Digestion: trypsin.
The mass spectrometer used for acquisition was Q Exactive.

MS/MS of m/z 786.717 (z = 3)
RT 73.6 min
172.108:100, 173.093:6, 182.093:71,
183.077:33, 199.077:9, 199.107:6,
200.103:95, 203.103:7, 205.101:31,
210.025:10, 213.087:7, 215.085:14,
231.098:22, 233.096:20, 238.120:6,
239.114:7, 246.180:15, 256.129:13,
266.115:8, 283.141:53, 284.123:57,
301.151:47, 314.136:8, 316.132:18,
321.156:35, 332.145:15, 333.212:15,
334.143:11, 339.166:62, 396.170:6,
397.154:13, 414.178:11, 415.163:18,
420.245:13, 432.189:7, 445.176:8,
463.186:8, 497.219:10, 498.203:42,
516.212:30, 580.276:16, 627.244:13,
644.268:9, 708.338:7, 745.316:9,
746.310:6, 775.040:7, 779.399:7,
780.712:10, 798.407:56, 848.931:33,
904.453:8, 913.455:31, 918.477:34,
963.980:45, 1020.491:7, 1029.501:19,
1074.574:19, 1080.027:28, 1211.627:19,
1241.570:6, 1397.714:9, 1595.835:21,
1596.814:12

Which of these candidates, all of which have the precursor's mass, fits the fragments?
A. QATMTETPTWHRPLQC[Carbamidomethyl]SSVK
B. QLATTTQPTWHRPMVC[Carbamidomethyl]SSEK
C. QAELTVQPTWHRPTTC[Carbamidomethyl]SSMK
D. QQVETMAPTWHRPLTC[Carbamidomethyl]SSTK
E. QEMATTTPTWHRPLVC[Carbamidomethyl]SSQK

A, sequence QATMTETPTWHRPLQC[Carbamidomethyl]SSVK. The b and y ion matches total 19 for A, 0 for B, 2 for C, 0 for D and 8 for E.

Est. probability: 0.99
Ions assigned: 246.180 y2 | 333.212 y3 | 420.245 y4 | 580.276 y5 | 708.338 y6 | 918.477 y8 | 1074.574 y9 | 1211.627 y10 | 1397.714 y11 | 1595.835 y13 | 798.407 y13++ | 848.931 y14++ | 913.455 y15++ | 963.980 y16++ | 1029.501 y17++ | 1080.027 y18++ | 200.103 b2 | 301.151 b3 | 432.189 b4 | 904.453 y15-H2O++ | 1020.491 y17-H2O++ | 182.093 b2-H2O | 183.077 b2-NH3 | 283.141 b3-H2O | 284.123 b3-NH3 | 414.178 b4-H2O | 415.163 b4-NH3 | 516.212 b5-NH3 | 644.268 b6-H2O | 745.316 b7-H2O | 746.310 b7-NH3 | 172.108 a2 | 780.712 precursor-H2O+++ | 173.093 internal-AT | 199.107 internal-TP | 203.103 internal-TE-CO | 205.101 internal-TM-CO | 213.087 internal-TE-H2O | 215.085 internal-TM-H2O | 231.098 internal-TE | 233.096 internal-TM | 314.136 internal-TET-H2O | 316.132 internal-TMT-H2O | 332.145 internal-TET | 334.143 internal-TMT | 463.186 internal-TMTE